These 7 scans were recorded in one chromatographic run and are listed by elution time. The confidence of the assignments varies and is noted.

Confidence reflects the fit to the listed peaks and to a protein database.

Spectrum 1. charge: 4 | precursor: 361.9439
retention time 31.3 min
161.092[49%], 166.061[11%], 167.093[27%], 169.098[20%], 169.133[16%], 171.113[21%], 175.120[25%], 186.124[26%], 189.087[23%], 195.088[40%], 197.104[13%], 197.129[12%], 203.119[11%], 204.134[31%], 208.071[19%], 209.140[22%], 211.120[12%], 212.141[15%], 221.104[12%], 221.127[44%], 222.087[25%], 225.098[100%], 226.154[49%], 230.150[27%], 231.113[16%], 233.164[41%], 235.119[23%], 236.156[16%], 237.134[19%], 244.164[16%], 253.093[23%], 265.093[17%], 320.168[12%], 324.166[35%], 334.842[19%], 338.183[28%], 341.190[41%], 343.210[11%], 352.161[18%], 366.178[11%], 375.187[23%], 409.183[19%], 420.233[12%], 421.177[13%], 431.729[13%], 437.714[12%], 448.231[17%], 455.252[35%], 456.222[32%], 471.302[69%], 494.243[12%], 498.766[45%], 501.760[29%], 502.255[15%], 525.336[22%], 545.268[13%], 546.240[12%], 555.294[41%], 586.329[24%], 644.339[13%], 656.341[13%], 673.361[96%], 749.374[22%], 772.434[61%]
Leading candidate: STFISHVSN(+0.98)ARPK, 0.99
Elemental formula: C63H101N19O20
Error: -0.4 ppm
Peak annotations:
161.092[49%] [a2], 166.061[11%] [?], 167.093[27%] [?], 169.098[20%] [?], 169.133[16%] [?], 171.113[21%] [?], 175.120[25%] [?], 186.124[26%] [?], 189.087[23%] [b2], 195.088[40%] [?], 197.104[13%] [?], 197.129[12%] [?], 203.119[11%] [?], 204.134[31%] [?], 208.071[19%] [?], 209.140[22%] [?], 211.120[12%] [?], 212.141[15%] [?], 221.104[12%] [?], 221.127[44%] [?], 222.087[25%] [?], 225.098[100%] [?], 226.154[49%] [y2-H2O], 230.150[27%] [?], 231.113[16%] [?], 233.164[41%] [?], 235.119[23%] [?], 236.156[16%] [y4++], 237.134[19%] [?], 244.164[16%] [y2], 253.093[23%] [?], 265.093[17%] [?], 320.168[12%] [?], 324.166[35%] [internal SHV], 334.842[19%] [?], 338.183[28%] [internal ISH], 341.190[41%] [?], 343.210[11%] [?], 352.161[18%] [?], 366.178[11%] [?], 375.187[23%] [?], 409.183[19%] [?], 420.233[12%] [?], 421.177[13%] [?], 431.729[13%] [?], 437.714[12%] [?], 448.231[17%] [?], 455.252[35%] [y8++], 456.222[32%] [?], 471.302[69%] [y4], 494.243[12%] [?], 498.766[45%] [y9++], 501.760[29%] [?], 502.255[15%] [?], 525.336[22%] [?], 545.268[13%] [?], 546.240[12%] [?], 555.294[41%] [?], 586.329[24%] [y5], 644.339[13%] [?], 656.341[13%] [y6-NH3], 673.361[96%] [y6], 749.374[22%] [?], 772.434[61%] [y7]

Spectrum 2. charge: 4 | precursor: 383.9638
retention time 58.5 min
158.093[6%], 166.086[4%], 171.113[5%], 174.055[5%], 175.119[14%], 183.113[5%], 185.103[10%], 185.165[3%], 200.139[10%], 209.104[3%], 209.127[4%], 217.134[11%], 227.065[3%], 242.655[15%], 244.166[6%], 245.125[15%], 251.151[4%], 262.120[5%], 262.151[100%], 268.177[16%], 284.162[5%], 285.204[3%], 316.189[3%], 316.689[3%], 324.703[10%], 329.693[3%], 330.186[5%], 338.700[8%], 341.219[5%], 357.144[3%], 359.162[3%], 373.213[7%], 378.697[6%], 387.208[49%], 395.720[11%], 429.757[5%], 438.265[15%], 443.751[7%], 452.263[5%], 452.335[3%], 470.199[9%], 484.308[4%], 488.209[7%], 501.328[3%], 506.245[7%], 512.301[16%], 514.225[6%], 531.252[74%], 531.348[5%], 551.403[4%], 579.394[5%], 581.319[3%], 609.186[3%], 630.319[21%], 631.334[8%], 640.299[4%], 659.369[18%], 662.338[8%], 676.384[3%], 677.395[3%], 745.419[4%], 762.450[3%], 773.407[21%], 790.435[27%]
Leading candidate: KRPFFNIVATD(-18.01)SR, 0.45; KRPFFNIVAT(-18.01)DSR, 0.45
Same sequence; the site is what is uncertain.
Peak annotations under the best match:
158.093[6%] [y1-NH3], 166.086[4%] [?], 171.113[5%] [internal VA], 174.055[5%] [?], 175.119[14%] [y1], 183.113[5%] [?], 185.103[10%] [?], 185.165[3%] [?], 200.139[10%] [?], 209.104[3%] [?], 209.127[4%] [?], 217.134[11%] [?], 227.065[3%] [?], 242.655[15%] [?], 244.166[6%] [?], 245.125[15%] [y2-NH3], 251.151[4%] [?], 262.120[5%] [internal FN], 262.151[100%] [y2], 268.177[16%] [b2-NH3], 284.162[5%] [?], 285.204[3%] [b2], 316.189[3%] [?], 316.689[3%] [?], 324.703[10%] [?], 329.693[3%] [b5-H2O++], 330.186[5%] [b5-NH3++], 338.700[8%] [b5++], 341.219[5%] [?], 357.144[3%] [?], 359.162[3%] [y3], 373.213[7%] [?], 378.697[6%] [?], 387.208[49%] [b6-NH3++], 395.720[11%] [b6++], 429.757[5%] [?], 438.265[15%] [?], 443.751[7%] [b7-NH3++], 452.263[5%] [b7++], 452.335[3%] [?], 470.199[9%] [?], 484.308[4%] [?], 488.209[7%] [?], 501.328[3%] [?], 506.245[7%] [?], 512.301[16%] [b4-NH3], 514.225[6%] [y5-NH3], 531.252[74%] [y5], 531.348[5%] [?], 551.403[4%] [?], 579.394[5%] [?], 581.319[3%] [?], 609.186[3%] [?], 630.319[21%] [y6], 631.334[8%] [?], 640.299[4%] [?], 659.369[18%] [b5-NH3], 662.338[8%] [?], 676.384[3%] [?], 677.395[3%] [?], 745.419[4%] [?], 762.450[3%] [?], 773.407[21%] [b6-NH3], 790.435[27%] [b6]

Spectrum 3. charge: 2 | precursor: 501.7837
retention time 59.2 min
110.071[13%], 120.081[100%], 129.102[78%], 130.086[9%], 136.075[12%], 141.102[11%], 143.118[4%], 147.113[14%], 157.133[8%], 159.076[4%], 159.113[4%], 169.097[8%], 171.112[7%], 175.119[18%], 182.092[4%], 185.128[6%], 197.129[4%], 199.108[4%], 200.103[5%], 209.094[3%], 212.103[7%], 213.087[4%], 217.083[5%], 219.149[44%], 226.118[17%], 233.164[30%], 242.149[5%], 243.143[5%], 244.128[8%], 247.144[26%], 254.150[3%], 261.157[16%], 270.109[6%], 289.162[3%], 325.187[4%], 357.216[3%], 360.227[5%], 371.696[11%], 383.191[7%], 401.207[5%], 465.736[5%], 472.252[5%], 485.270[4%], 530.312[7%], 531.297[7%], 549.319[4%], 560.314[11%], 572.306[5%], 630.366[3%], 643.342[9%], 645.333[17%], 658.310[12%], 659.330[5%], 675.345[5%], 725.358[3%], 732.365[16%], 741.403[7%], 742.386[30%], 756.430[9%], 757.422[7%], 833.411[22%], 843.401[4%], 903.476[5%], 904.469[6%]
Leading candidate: VFLAS(-18.01)EINK, 0.55; VFLASE(-18.01)INK, 0.35
Same sequence; the site is what is uncertain.
Peak annotations under the best match:
110.071[13%] [?], 120.081[100%] [imm. F], 129.102[78%] [y1-H2O], 130.086[9%] [y1-NH3], 136.075[12%] [?], 141.102[11%] [?], 143.118[4%] [?], 147.113[14%] [y1], 157.133[8%] [?], 159.076[4%] [?], 159.113[4%] [?], 169.097[8%] [?], 171.112[7%] [?], 175.119[18%] [?], 182.092[4%] [?], 185.128[6%] [?], 197.129[4%] [?], 199.108[4%] [?], 200.103[5%] [?], 209.094[3%] [?], 212.103[7%] [?], 213.087[4%] [?], 217.083[5%] [?], 219.149[44%] [a2], 226.118[17%] [?], 233.164[30%] [?], 242.149[5%] [?], 243.143[5%] [y4-H2O++], 244.128[8%] [y2-NH3], 247.144[26%] [b2], 254.150[3%] [internal LAS(-18.01)], 261.157[16%] [y2], 270.109[6%] [internal AS(-18.01)E], 289.162[3%] [?], 325.187[4%] [?], 357.216[3%] [y3-NH3], 360.227[5%] [b3], 371.696[11%] [?], 383.191[7%] [internal LAS(-18.01)E], 401.207[5%] [?], 465.736[5%] [?], 472.252[5%] [?], 485.270[4%] [y4-H2O], 530.312[7%] [?], 531.297[7%] [?], 549.319[4%] [?], 560.314[11%] [?], 572.306[5%] [y5], 630.366[3%] [?], 643.342[9%] [y6], 645.333[17%] [?], 658.310[12%] [?], 659.330[5%] [?], 675.345[5%] [?], 725.358[3%] [?], 732.365[16%] [?], 741.403[7%] [?], 742.386[30%] [?], 756.430[9%] [y7], 757.422[7%] [?], 833.411[22%] [?], 843.401[4%] [?], 903.476[5%] [y8], 904.469[6%] [?]

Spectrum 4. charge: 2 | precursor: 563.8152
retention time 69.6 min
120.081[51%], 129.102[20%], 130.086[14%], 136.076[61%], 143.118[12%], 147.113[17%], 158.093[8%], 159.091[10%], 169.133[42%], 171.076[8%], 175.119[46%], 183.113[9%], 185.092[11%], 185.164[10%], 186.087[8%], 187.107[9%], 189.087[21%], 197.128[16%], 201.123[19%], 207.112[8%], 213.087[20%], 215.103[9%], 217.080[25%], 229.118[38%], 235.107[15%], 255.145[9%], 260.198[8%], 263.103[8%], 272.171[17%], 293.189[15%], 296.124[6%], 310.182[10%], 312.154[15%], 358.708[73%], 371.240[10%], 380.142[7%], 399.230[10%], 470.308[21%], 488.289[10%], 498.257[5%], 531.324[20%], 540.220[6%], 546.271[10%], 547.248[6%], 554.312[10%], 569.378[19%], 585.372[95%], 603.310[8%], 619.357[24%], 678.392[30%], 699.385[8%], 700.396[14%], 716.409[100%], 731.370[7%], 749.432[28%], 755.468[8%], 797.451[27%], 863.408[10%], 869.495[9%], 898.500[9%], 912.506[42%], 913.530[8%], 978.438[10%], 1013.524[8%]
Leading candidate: QGANWVVVPR via the M+1 peak, 0.90
Elemental formula: C51H80N16O13
Peak annotations:
120.081[51%] [?], 129.102[20%] [?], 130.086[14%] [?], 136.076[61%] [?], 143.118[12%] [?], 147.113[17%] [?], 158.093[8%] [a2], 159.091[10%] [imm. W], 169.133[42%] [?], 171.076[8%] [?], 175.119[46%] [y1], 183.113[9%] [?], 185.092[11%] [?], 185.164[10%] [?], 186.087[8%] [b2], 187.107[9%] [?], 189.087[21%] [?], 197.128[16%] [?], 201.123[19%] [?], 207.112[8%] [?], 213.087[20%] [?], 215.103[9%] [?], 217.080[25%] [?], 229.118[38%] [?], 235.107[15%] [?], 255.145[9%] [y2-NH3], 260.198[8%] [?], 263.103[8%] [?], 272.171[17%] [y2], 293.189[15%] [?], 296.124[6%] [?], 310.182[10%] [?], 312.154[15%] [?], 358.708[73%] [?], 371.240[10%] [y3], 380.142[7%] [?], 399.230[10%] [?], 470.308[21%] [y4], 488.289[10%] [?], 498.257[5%] [?], 531.324[20%] [?], 540.220[6%] [b5-NH3], 546.271[10%] [?], 547.248[6%] [?], 554.312[10%] [prec-H2O++], 569.378[19%] [y5], 585.372[95%] [?], 603.310[8%] [?], 619.357[24%] [?], 678.392[30%] [?], 699.385[8%] [?], 700.396[14%] [?], 716.409[100%] [?], 731.370[7%] [?], 749.432[28%] [?], 755.468[8%] [?], 797.451[27%] [?], 863.408[10%] [?], 869.495[9%] [y7], 898.500[9%] [?], 912.506[42%] [?], 913.530[8%] [?], 978.438[10%] [?], 1013.524[8%] [?]

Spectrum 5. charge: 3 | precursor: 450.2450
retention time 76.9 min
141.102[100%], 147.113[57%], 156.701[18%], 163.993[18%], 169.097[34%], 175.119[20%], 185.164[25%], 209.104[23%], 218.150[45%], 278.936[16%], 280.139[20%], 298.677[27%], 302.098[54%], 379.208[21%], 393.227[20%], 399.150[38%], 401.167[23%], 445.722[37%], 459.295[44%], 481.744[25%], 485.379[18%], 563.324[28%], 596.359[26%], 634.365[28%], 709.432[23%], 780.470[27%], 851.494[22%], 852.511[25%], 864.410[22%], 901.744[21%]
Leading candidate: PADDVAALHAAVAK, 0.99
Elemental formula: C59H97N17O19
Error: -1.1 ppm
Peak annotations:
141.102[100%] [a2], 147.113[57%] [y1], 156.701[18%] [?], 163.993[18%] [?], 169.097[34%] [b2], 175.119[20%] [?], 185.164[25%] [?], 209.104[23%] [internal HA], 218.150[45%] [y2], 278.936[16%] [?], 280.139[20%] [internal HAA], 298.677[27%] [y6++], 302.098[54%] [internal ADD], 379.208[21%] [internal HAAV], 393.227[20%] [internal AALH], 399.150[38%] [b4], 401.167[23%] [internal ADDV], 445.722[37%] [b9++], 459.295[44%] [y5], 481.744[25%] [?], 485.379[18%] [?], 563.324[28%] [?], 596.359[26%] [y6], 634.365[28%] [?], 709.432[23%] [y7], 780.470[27%] [y8], 851.494[22%] [y9], 852.511[25%] [?], 864.410[22%] [?], 901.744[21%] [?]

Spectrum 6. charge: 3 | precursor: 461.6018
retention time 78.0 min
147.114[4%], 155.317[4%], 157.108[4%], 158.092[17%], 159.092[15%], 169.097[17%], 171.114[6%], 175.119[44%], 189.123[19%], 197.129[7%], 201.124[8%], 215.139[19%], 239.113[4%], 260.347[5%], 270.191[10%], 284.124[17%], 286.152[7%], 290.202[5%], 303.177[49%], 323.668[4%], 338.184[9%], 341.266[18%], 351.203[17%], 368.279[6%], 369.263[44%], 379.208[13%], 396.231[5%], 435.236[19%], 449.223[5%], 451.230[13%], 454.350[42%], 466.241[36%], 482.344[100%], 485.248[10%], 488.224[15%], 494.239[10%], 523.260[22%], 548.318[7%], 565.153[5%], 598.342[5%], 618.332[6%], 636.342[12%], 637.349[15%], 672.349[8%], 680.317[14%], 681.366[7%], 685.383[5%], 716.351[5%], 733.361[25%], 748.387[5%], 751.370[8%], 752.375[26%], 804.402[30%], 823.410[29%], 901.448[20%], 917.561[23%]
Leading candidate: RLVIPAD(-18.01)LGYGAR, 0.85
Elemental formula: C63H103N19O16
Error: +0.4 ppm
Peak annotations:
147.114[4%] [?], 155.317[4%] [?], 157.108[4%] [y1-H2O], 158.092[17%] [y1-NH3], 159.092[15%] [?], 169.097[17%] [internal PA], 171.114[6%] [internal LG], 175.119[44%] [y1], 189.123[19%] [?], 197.129[7%] [?], 201.124[8%] [?], 215.139[19%] [?], 239.113[4%] [?], 260.347[5%] [?], 270.191[10%] [b2], 284.124[17%] [?], 286.152[7%] [y3-NH3], 290.202[5%] [b5++], 303.177[49%] [y3], 323.668[4%] [?], 338.184[9%] [?], 341.266[18%] [a3], 351.203[17%] [?], 368.279[6%] [?], 369.263[44%] [b3], 379.208[13%] [?], 396.231[5%] [?], 435.236[19%] [?], 449.223[5%] [?], 451.230[13%] [y9++], 454.350[42%] [a4], 466.241[36%] [y4], 482.344[100%] [b4], 485.248[10%] [?], 488.224[15%] [?], 494.239[10%] [?], 523.260[22%] [y5], 548.318[7%] [?], 565.153[5%] [?], 598.342[5%] [?], 618.332[6%] [?], 636.342[12%] [y6], 637.349[15%] [?], 672.349[8%] [?], 680.317[14%] [?], 681.366[7%] [?], 685.383[5%] [?], 716.351[5%] [?], 733.361[25%] [y7], 748.387[5%] [?], 751.370[8%] [?], 752.375[26%] [?], 804.402[30%] [y8], 823.410[29%] [?], 901.448[20%] [y9], 917.561[23%] [b9]

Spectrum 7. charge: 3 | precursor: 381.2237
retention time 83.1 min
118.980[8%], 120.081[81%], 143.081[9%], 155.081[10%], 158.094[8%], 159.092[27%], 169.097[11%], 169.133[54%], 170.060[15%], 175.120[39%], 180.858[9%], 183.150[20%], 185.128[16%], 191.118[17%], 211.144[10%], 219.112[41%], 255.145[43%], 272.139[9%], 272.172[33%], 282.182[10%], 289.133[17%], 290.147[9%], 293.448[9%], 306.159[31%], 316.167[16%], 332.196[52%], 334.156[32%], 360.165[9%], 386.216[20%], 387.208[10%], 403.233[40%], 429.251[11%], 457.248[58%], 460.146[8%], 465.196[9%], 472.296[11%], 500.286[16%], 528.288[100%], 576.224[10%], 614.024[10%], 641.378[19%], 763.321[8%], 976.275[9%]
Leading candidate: FALAPLAANPR via the M+1 peak, 0.99
Elemental formula: C53H85N15O13
Peak annotations:
118.980[8%] [?], 120.081[81%] [imm. F], 143.081[9%] [internal AA], 155.081[10%] [?], 158.094[8%] [y1-NH3], 159.092[27%] [?], 169.097[11%] [internal AP], 169.133[54%] [?], 170.060[15%] [?], 175.120[39%] [y1], 180.858[9%] [?], 183.150[20%] [internal PL-CO], 185.128[16%] [internal AL], 191.118[17%] [a2], 211.144[10%] [internal PL], 219.112[41%] [b2], 255.145[43%] [y2-NH3], 272.139[9%] [?], 272.172[33%] [y2], 282.182[10%] [internal LAP], 289.133[17%] [?], 290.147[9%] [?], 293.448[9%] [?], 306.159[31%] [?], 316.167[16%] [?], 332.196[52%] [b3], 334.156[32%] [?], 360.165[9%] [?], 386.216[20%] [y3], 387.208[10%] [?], 403.233[40%] [b4], 429.251[11%] [?], 457.248[58%] [y4], 460.146[8%] [?], 465.196[9%] [?], 472.296[11%] [?], 500.286[16%] [b5], 528.288[100%] [y5], 576.224[10%] [?], 614.024[10%] [?], 641.378[19%] [y6], 763.321[8%] [?], 976.275[9%] [?]

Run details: Source species: Cupriavidus metallidurans CH34. Sample details: medium: Tris-buffered mineral salt medium with sodium gluconate. Protein cleavage by trypsin. Spectra were acquired by HCD fragmentation; the instrument was Orbitrap Exploris 480.